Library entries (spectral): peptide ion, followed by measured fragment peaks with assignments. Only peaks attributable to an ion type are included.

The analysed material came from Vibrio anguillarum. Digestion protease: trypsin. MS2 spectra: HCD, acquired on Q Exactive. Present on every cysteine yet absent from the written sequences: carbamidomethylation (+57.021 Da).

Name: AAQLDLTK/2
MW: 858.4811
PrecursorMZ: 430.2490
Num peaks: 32
74.061 4 T immonium
84.045 14 Q-NH3 immonium
84.081 15 K-NH3 immonium
86.097 61 L/I immonium
88.040 3 D immonium
101.071 52 Q immonium
115.087 100 a2
129.102 20 y1-H2O
130.086 13 y1-NH3
143.082 55 b2
147.113 26 y1
187.144 5 internal LT-CO
197.129 9 internal LT-H2O
200.103 11 internal AQ
201.123 5 internal LD-CO
214.156 4 internal QL-CO
215.140 4 internal LT
229.119 5 internal LD
230.150 5 y2-H2O
242.150 1 internal QL
243.146 1 a3
248.161 21 y2
271.141 4 b3
330.167 1 internal DLT
350.206 25 y6-H2O^2
357.177 3 internal QLD
361.244 10 y3
386.217 1 y7-NH3^2
476.273 10 y4
589.357 10 y5
700.389 3 y6-NH3
717.415 3 y6
Match probability: 99%

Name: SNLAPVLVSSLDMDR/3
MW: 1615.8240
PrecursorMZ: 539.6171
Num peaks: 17
112.087 3 R-NH3 immonium
158.093 9 y1-NH3
174.088 7 a2
175.119 84 y1
185.056 12 b2-NH3
202.082 100 b2
273.120 6 y2-NH3
290.146 5 y2
299.171 6 internal NLA
310.213 32 internal PVL
315.166 26 b3
386.204 6 b4
421.188 39 y3
536.215 8 y4
736.327 9 y6
823.361 30 y7
922.430 9 y8
Match probability: 99%

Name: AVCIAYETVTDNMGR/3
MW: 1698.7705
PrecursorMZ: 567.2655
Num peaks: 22
133.043 55 C(cam) immonium
136.076 74 Y immonium
143.118 100 a2
158.092 12 y1-NH3
171.113 25 b2
175.119 29 y1
215.114 7 y2-NH3
232.141 17 y2
331.125 11 internal TDN
331.144 42 b3
345.159 43 internal CIA
346.157 3 y3-NH3
363.182 6 y3
364.152 4 internal AYE
444.228 12 b4
477.225 56 y4
487.269 4 a5
515.266 11 b5
592.253 30 y5
693.299 67 y6
792.366 14 y7
893.408 5 y8
Match probability: 99%